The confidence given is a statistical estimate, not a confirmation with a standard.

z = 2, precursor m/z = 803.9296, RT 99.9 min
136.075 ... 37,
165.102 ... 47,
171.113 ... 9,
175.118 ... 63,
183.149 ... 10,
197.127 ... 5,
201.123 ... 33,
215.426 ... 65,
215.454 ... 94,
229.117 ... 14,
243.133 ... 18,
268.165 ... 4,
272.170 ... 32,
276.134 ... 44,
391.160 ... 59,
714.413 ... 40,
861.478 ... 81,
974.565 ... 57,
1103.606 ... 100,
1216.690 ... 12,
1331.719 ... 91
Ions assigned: {"175.118": "y1 +R", "272.170": "y2 +P", "714.413": "y6", "861.478": "y7 +F", "974.565": "y8 +I", "1103.606": "y9 +E", "1216.690": "y10 +I", "1331.719": "y11 +D", "276.134": "b2 +FQ", "391.160": "b3 +D", "201.123": "int DI-CO", "229.117": "int DI", "243.133": "int IE"}
Proposed sequence: FQDIEIFSQ[Deamidated]LLPR
Conf.: highly likely, 95%
Molecular formula: C75H115N17O22; Matched intensity: 70%; Bond coverage: 8 of 12; Measured neutral mass: 1605.845 Da

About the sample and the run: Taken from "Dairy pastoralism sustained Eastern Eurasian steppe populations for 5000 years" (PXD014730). Ancient dental calculus from individuals at archaeological sites in the Eastern Eurasian steppe was analysed by shotgun proteomics to detect dietary milk proteins. The aim was to date the onset of ruminant and horse dairying across about 5000 years. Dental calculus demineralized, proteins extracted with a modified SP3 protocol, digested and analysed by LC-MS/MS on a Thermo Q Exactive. Conditions of this sample: organism: Homo sapiens (ancient); material: dental calculus; extract: demineralized, SP3 protein extraction. The protease here was trypsin. Instrument = Q Exactive.